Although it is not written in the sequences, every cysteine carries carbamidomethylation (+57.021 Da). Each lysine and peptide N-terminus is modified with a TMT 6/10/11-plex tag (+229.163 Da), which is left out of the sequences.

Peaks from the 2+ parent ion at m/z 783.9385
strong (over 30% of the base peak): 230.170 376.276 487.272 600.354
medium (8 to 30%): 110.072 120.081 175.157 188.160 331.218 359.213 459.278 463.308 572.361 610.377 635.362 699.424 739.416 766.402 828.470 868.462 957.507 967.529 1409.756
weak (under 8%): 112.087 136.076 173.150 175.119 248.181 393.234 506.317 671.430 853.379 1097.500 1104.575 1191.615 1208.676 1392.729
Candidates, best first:
#1 EQIVEEFSK | 99%
Modified residues: only the fixed ones; Calculated mass: 1565.8707 Da; Intensity explained: 79%; Bonds covered: 8 of 8; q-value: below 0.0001; Observed mass: 1565.862 Da
Peak labels: {"tag ion": 230.170, "b(2)": 487.272, "b(3)": 600.354, "y(1)": 376.276, "b(1)": 359.213, "b(4)": 699.424, "a(3)": 572.361, "y(2)": 463.308, "b(5)": 828.470, "b(6)": 957.507, "a(1)": 331.218, "y(5)": 868.462, "y(6)": 967.529, "a(2)": 459.278, "F immonium": 120.081, "y(4)": 739.416, "y(3)": 610.377, "b(7)": 1104.575, "y(8)": 1208.676, "b(8)": 1191.615, "a(4)": 671.430}

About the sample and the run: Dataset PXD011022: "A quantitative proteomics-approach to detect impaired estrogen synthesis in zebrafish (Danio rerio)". The sample was obtained from Danio rerio. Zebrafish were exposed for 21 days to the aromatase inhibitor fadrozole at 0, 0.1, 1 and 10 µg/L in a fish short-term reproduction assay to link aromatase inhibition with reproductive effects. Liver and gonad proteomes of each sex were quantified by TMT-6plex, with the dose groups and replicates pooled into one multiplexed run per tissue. The sample: material: testis; time: 21 days exposure. Proteolytic enzyme: trypsin. The peptides were measured on Q Exactive.